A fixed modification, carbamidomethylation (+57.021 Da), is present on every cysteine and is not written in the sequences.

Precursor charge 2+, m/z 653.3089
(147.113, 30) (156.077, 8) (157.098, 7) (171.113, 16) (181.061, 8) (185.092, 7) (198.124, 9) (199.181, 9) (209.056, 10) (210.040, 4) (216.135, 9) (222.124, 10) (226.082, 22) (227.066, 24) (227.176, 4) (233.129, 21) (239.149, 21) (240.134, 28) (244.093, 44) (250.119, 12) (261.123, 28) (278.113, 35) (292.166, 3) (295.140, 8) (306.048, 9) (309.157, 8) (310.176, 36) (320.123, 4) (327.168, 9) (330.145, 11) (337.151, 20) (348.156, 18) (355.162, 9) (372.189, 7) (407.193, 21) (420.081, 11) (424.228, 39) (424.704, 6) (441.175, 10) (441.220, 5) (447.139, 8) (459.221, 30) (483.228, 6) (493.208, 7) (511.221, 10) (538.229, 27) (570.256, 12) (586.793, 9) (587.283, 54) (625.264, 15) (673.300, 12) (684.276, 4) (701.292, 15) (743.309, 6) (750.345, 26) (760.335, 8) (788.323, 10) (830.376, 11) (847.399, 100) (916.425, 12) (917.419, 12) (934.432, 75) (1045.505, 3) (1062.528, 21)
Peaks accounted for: 147.113 -> y1 +K; 310.176 -> y2 +Y; 587.283 -> y4 +YN; 750.345 -> y5 +Y; 847.399 -> y6 +P; 934.432 -> y7 +S; 1062.528 -> y8 +K; 244.093 -> b2 +DQ; 372.189 -> b3 +K; 459.221 -> b4 +S; 292.166 -> y2-H2O; 407.193 -> y3-NH3; 570.256 -> y4-NH3; 830.376 -> y6-NH3; 916.425 -> y7-H2O; 1045.505 -> y8-NH3; 586.793 -> y9-H2O 2+; 226.082 -> b2-H2O; 227.066 -> b2-NH3; 355.162 -> b3-NH3; 157.098 -> internal-SP-CO; 185.092 -> internal-SP; 198.124 -> internal-KS-H2O; 216.135 -> internal-KS; 233.129 -> internal-PY-CO; 250.119 -> internal-YN-CO; 261.123 -> internal-PY; 278.113 -> internal-YN; 330.145 -> internal-SPY-H2O; 348.156 -> internal-SPY; 441.175 -> internal-YYN; 511.221 -> internal-SPYY; 538.229 -> internal-PYYN; 701.292 -> internal-PYYNY
Putative peptide: DQKSPYYNYK
Confidence in the match: very high, 99%
Chemical formula: C60H84N14O19; Cleavages seen: 7 of 9; Species: Equus caballus; Precursor neutral mass: 1304.603 Da; Stretches of unproven order: D1-Q2, Y7-N8

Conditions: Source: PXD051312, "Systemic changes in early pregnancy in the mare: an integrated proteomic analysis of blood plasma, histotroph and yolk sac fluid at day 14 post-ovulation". The material is from Equus caballus. The peptides result from digestion with trypsin. Acquired with HCD fragmentation.